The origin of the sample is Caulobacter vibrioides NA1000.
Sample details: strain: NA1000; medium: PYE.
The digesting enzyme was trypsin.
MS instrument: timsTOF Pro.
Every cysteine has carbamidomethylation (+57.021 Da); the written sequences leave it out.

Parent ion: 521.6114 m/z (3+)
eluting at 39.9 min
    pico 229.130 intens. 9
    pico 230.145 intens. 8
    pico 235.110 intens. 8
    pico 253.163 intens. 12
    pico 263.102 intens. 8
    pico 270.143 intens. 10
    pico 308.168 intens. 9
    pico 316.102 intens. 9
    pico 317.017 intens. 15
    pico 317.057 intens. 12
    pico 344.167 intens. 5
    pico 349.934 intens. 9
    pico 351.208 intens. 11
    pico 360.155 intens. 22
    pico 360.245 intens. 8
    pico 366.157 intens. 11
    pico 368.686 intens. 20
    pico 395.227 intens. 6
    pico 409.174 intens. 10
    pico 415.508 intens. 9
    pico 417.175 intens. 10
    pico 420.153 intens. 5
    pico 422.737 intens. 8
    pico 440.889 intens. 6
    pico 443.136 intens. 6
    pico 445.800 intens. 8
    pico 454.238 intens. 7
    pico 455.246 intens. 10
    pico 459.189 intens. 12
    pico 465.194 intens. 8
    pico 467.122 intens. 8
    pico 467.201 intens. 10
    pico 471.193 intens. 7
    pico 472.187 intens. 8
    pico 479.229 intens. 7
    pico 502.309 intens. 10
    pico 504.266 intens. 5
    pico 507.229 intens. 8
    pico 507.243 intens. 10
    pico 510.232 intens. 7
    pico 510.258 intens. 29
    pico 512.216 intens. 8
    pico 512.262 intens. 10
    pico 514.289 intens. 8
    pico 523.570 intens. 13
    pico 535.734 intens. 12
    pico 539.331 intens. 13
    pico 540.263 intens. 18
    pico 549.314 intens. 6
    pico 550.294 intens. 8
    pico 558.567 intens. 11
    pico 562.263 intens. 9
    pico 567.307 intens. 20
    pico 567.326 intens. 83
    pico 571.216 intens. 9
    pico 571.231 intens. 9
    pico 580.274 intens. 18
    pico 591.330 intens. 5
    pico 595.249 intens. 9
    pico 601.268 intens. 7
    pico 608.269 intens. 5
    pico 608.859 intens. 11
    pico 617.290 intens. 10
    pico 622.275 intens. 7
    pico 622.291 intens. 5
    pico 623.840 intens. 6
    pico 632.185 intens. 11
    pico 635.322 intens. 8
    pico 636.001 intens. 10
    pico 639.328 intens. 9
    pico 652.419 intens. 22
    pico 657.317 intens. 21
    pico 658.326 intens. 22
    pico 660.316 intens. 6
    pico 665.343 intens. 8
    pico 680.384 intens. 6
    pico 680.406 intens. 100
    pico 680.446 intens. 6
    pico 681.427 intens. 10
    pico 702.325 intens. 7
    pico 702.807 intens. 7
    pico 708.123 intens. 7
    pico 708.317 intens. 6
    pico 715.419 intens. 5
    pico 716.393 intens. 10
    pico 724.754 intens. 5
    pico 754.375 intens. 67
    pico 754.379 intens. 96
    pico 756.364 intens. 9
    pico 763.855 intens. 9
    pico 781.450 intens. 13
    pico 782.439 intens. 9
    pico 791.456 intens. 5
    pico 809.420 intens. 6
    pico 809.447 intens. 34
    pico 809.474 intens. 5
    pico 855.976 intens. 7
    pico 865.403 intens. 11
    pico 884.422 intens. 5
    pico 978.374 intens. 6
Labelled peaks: y3 +FTK = 395.227, y4 +D = 510.258, y5 +F = 657.317, y6 +P = 754.375, b5 = 567.326, b6 +L = 680.406, b7 +E = 809.447, b11++ = 658.326, y6-H2O++ = 368.686, y7-H2O = 865.403, b2-NH3 = 253.163, b5-H2O = 549.314, b5-NH3 = 550.294, b7-H2O = 791.456, a5 = 539.331, a7 = 781.450, PFD internal = 360.155, RPAE internal = 454.238, PAELE internal = 540.263, PFDFT internal = 608.269
Plausible peptides: {"IRPAELEPFDFTK": "99%"}
Modifications: none | Explained intensity: 39% | Backbone bonds with an ion: 7 of 12 | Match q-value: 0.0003 | From protein: M61 glycyl aminopeptidase (CCNA_02622, A0A0H3CCL1) | Location: 309-321 | Precursor neutral mass: 1561.812 Da